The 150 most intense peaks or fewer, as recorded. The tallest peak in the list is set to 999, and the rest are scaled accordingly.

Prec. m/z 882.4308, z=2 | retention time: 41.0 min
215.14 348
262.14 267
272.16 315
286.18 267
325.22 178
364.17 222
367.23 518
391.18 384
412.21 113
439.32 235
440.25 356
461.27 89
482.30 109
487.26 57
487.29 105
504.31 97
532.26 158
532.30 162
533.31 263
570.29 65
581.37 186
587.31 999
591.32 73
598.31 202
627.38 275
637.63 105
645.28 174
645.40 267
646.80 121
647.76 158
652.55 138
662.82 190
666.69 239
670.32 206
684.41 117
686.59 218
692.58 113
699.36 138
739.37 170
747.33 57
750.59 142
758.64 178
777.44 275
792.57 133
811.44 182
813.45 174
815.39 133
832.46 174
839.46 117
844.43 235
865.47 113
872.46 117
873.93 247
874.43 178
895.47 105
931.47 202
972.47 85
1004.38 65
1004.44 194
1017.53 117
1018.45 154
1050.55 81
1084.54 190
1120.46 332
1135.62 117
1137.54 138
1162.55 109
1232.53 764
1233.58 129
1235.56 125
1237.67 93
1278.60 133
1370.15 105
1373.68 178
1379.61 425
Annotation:
ion	m/z
y_3 +KDE	391.18
y_5 +PV	587.31
y_6 +C[Carbamidomethyl]	747.33
y_9 +ADA	1004.44
y_11 +ID	1232.53
y_12 +F	1379.61
b_3 +VAT	272.16
b_5 +LF	532.30
b_6 +I	645.40
b_10	1017.53
b_13 +C[Carbamidomethyl]PV	1373.68
b_4-H2O	367.23
b_6-H2O	627.38
b_8-H2O	813.45
a_5	504.31
prec-NH3^2	873.93
internal PVKD	440.25
prec-NH3^2 iso1	874.43
Proposed peptide: VATLFIDADAC[Carbamidomethyl]PVKDE [likely]
Precursor neutral mass: 1762.847 Da

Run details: Sample organism: Caulobacter vibrioides NA1000. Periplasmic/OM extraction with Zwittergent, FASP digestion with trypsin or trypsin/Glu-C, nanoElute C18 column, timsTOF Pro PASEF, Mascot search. The proteins had been digested by trypsin. For these measurements the instrument was timsTOF Pro.